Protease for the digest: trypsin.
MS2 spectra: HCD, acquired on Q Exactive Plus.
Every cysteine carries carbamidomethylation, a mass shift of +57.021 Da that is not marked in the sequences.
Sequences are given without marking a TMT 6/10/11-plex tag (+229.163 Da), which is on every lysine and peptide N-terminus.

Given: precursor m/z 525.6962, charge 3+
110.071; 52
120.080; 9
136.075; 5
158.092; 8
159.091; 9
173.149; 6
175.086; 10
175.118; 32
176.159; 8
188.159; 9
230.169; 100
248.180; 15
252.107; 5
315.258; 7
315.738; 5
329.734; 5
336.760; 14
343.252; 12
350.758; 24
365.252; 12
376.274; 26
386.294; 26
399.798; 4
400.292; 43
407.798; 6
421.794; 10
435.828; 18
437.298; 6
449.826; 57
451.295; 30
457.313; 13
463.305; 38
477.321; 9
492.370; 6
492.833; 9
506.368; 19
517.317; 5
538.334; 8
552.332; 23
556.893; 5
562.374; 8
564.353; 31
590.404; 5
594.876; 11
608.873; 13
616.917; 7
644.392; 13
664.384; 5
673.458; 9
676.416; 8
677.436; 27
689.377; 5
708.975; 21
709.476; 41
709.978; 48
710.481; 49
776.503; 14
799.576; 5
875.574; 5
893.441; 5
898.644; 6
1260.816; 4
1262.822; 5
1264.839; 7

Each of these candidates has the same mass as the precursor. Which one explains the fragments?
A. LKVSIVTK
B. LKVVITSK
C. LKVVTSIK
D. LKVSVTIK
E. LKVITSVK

B, LKVVITSK. Ion matches (b and y): 9 for A, 15 for B, 11 for C, 9 for D and 9 for E.

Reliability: 99%
Assignments:
| m/z | ion |
|---|---|
| 230.169 | cleaved tag |
| 315.258 | a1 |
| 343.252 | b1 |
| 350.758 | b2++ |
| 376.274 | y1 |
| 400.292 | b3++ |
| 449.826 | b4++ |
| 463.305 | y2 |
| 506.368 | b5++ |
| 556.893 | b6++ |
| 564.353 | y3 |
| 616.917 | y7++ |
| 677.436 | y4 |
| 776.503 | y5 |
| 799.576 | b3 |
| 875.574 | y6 |
| 898.644 | b4 |